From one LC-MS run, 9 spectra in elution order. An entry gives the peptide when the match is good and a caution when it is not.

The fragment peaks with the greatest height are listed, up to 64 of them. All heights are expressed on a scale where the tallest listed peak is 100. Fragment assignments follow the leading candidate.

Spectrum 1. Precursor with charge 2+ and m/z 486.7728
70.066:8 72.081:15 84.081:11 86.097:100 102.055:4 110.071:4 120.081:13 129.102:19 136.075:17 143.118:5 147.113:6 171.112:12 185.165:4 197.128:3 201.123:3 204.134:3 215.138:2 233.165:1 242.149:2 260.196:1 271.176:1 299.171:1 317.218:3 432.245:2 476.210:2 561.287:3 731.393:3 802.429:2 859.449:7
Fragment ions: y1 (147.113), y2 (204.134), y3 (317.218), y4 (432.245), y5 (561.287), y7 (731.393), y8 (802.429), y9 (859.449), b2 (171.112), b3 (242.149), b4 (299.171), y1-H2O (129.102), a2 (143.118), a4 (271.176), imm K-NH3 (84.081), imm L/I (86.097), imm E (102.055)
ID: IGAGLEDLGK
Confidence: 99%

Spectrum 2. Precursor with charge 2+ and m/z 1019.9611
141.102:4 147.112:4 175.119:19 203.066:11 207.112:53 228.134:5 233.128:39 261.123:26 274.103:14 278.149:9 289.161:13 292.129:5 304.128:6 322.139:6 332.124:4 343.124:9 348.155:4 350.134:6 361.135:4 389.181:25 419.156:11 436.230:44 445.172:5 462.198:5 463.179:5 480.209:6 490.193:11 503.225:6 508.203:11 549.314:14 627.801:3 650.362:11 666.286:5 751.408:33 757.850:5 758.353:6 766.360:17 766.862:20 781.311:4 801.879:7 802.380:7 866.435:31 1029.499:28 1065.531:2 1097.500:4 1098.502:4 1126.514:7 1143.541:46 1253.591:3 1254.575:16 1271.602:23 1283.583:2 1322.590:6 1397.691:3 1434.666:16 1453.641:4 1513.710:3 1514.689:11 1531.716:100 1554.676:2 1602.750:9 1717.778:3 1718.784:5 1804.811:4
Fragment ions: no assignments
ID: not identified

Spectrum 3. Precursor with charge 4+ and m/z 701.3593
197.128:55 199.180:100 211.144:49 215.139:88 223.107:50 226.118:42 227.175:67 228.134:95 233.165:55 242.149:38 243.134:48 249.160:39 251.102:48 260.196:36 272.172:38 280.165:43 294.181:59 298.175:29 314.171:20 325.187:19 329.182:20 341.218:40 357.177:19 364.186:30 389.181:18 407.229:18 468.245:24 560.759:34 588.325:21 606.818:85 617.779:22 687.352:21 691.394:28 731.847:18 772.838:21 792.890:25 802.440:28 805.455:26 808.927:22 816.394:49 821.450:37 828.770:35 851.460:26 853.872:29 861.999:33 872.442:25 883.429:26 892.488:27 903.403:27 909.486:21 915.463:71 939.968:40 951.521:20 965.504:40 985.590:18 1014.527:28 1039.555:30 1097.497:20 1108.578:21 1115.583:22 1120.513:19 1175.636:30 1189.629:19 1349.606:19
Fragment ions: y7 (802.440), y8 (965.504), y10 (1175.636), y10 2+ (588.325), b11 2+ (617.779)
ID: THVDKGSM(ox)FNTPPVVPIYSALENLR via the M+1 peak
Confidence: 20%
Close rivals: THVDKGSM(ox)FN(deam)TPPVVPIYSALENLR - 10%
Either deamidation, or the instrument picked a heavier isotope.

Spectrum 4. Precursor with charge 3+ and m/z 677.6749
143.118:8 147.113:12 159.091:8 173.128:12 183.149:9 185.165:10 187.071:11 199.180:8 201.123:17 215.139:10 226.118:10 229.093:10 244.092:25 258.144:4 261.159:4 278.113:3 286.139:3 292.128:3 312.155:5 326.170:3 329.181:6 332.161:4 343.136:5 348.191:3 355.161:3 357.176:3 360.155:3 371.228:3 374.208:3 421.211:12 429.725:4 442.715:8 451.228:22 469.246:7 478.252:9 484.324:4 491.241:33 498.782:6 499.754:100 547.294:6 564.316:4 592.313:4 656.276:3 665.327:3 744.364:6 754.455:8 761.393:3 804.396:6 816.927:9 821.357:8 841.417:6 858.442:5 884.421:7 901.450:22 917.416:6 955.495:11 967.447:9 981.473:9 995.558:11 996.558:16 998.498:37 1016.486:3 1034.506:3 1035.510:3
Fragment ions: y4 (547.294), y6 (804.396), y7 (901.450), y7 2+ (451.228), y8 (998.498), y8 2+ (499.754), b2 (229.093), b3 (343.136), b7 (821.357), y7-NH3 (884.421), y7-NH3 2+ (442.715), y8-NH3 (981.473), y8-NH3 2+ (491.241), b6-H2O (656.276), b8-NH3 (917.416), b9-NH3 (1016.486), int. PQ (226.118), int. FL (261.159), int. PFS (332.161), int. SFL (348.191), int. PQE (355.161), int. PFSFL (592.313)
ID: NNNPFSFLVPPQESQ(deam)RR
Confidence: 40%
Close rivals: NNNPFSFLVPPQESQR(cit)R - 30%; NNNPFSFLVPPQESQRR(cit) - 10%
Too few site-determining ions to place the modification firmly.

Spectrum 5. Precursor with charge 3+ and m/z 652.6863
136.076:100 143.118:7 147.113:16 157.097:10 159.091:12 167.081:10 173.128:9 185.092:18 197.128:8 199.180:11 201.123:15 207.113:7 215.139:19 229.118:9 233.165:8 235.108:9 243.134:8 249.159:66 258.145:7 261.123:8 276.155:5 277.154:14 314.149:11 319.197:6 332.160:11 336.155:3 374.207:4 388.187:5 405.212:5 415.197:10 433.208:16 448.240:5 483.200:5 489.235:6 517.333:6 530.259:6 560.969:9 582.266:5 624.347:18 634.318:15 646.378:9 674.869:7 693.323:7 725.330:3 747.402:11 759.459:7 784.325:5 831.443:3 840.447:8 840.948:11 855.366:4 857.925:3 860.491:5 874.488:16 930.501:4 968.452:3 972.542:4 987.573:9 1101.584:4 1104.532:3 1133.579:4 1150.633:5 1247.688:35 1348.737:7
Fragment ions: no assignments
ID: not identified

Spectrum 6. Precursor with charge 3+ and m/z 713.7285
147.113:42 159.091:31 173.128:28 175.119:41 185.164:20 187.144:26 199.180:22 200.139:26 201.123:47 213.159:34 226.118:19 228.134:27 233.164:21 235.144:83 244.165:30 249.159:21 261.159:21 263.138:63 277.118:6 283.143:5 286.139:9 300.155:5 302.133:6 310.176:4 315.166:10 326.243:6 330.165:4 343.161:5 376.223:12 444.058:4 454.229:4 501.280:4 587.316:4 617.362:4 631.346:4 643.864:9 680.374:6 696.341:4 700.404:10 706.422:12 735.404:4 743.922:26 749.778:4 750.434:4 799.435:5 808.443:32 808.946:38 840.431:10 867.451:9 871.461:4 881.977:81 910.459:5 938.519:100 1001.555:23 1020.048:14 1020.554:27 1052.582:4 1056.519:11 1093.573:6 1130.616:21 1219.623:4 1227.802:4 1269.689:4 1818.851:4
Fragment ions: y1 (175.119), y6 (706.422), y10 (1130.616), y11 2+ (643.864), y12 2+ (700.404), y13 2+ (743.922), y14 2+ (808.443), y15 2+ (881.977), y16 2+ (938.519), y17 2+ (1020.048), y17 3+ (680.374), b2 (263.138), b3 (376.223), y11-NH3 (1269.689), y13-NH3 2+ (735.404), y14-H2O 2+ (799.435), a2 (235.144), int. SL-CO (173.128), int. SL (201.123), int. LF-CO (233.164), int. LF (261.159), int. FE (277.118), int. ESL (330.165), y14 2+ isotope (808.946), y17 2+ isotope (1020.554)
ID: VYLFESLRPTPEISFAIR via the M+1 peak
Confidence: 99%

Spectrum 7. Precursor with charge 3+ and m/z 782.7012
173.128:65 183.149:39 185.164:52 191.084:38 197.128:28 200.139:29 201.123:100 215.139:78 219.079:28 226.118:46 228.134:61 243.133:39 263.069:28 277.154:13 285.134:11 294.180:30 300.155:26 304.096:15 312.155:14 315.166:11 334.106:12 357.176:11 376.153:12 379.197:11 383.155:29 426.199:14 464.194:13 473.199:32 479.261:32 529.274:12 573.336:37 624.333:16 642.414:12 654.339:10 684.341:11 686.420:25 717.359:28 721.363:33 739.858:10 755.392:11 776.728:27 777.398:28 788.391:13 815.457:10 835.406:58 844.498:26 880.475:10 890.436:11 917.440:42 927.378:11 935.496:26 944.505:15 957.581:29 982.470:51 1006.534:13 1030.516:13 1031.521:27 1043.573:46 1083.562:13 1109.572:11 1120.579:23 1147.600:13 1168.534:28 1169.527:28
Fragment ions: y2 (294.180), y5 (479.261), y7 (721.363), y8 (835.406), y9 (982.470), y11 (1168.534), b2 (219.079), b7 (717.359), b8 (788.391), b9 (917.440), b10 (1030.516), y2-NH3 (277.154), a2 (191.084), int. ADK (315.166), int. M(ox)DA (334.106), int. IM(ox)D (376.153), b10 isotope (1031.521), y11 isotope (1169.527)
ID: SMADKLAAEIM(ox)DAFNNQGGAFK via the M+1 peak
Confidence: 99%

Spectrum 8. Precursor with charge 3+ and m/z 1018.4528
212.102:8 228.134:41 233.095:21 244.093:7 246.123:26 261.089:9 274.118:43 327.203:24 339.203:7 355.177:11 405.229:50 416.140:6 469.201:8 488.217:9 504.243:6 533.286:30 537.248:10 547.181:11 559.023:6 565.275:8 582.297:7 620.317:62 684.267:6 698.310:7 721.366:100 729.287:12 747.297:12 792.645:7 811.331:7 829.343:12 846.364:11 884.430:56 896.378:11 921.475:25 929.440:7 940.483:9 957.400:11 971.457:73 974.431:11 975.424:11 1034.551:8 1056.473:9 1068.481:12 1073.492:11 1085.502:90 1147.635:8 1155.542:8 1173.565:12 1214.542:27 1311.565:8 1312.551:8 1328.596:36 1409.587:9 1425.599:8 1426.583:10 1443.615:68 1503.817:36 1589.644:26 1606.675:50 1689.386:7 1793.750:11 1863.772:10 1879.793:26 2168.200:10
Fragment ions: y3 (405.229), y4 (533.286), y5 (620.317), y6 (721.366), y7 (884.430), y8 (971.457), y9 (1085.502), y10 (1214.542), y11 (1328.596), y12 (1443.615), y13 (1606.675), y15 (1879.793), b2 (261.089), b5 (547.181), b7 (747.297), b8 (846.364), b9 (974.431), b10 (1073.492), y9-NH3 (1068.481), y11-NH3 (1311.565), y12-H2O (1425.599), y12-NH3 (1426.583), y13-NH3 (1589.644), b7-H2O (729.287), b8-NH3 (829.343), b9-NH3 (957.400), b10-NH3 (1056.473), b11-NH3 (1155.542), a2 (233.095), int. VQ (228.134), int. NE (244.093), int. SW-CO (246.123), int. SW (274.118), int. VQV (327.203), int. EDGN (416.140)
ID: MEDGNSLVQVVSWYDNENSYTSQMVR via the M+2 peak
Confidence: 99%

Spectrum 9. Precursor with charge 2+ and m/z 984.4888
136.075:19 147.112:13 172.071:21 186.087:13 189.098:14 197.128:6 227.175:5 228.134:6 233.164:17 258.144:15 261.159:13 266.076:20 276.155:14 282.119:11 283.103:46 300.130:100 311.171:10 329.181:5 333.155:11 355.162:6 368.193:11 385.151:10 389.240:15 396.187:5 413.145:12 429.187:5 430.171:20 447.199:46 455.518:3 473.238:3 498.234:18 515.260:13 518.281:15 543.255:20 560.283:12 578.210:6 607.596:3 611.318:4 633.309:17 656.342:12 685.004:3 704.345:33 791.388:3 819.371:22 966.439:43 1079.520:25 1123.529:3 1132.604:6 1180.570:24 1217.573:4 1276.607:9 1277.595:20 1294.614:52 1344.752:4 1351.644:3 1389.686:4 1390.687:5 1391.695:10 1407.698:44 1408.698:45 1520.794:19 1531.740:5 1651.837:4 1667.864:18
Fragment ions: y1 (147.112), y2 (276.155), y3 (389.240), y4 (518.281), y5 (633.309), y6 (704.345), y7 (819.371), y8 (966.439), y9 (1079.520), y10 (1180.570), y11 (1294.614), y12 (1407.698), y13 (1520.794), y14 (1667.864), b2 (172.071), b3 (300.130), b4 (447.199), b5 (560.283), y2-H2O (258.144), y11-H2O (1276.607), y11-NH3 (1277.595), y12-H2O (1389.686), b3-H2O (282.119), b3-NH3 (283.103), b4-H2O (429.187), b4-NH3 (430.171), b5-NH3 (543.255), b6-NH3 (656.342), int. GQ (186.087), int. LL (227.175), int. LN (228.134), int. FL-CO (233.164), int. FL (261.159), int. LNT-H2O (311.171), int. LNT (329.181), int. GQF (333.155), y12-H2O isotope (1390.687), y12 isotope (1408.698)
ID: NGQFLLNTIFDADELEK via the M+1 peak
Confidence: 99%

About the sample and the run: Proteolysis was carried out with trypsin. Analysis was carried out on Q Exactive HF.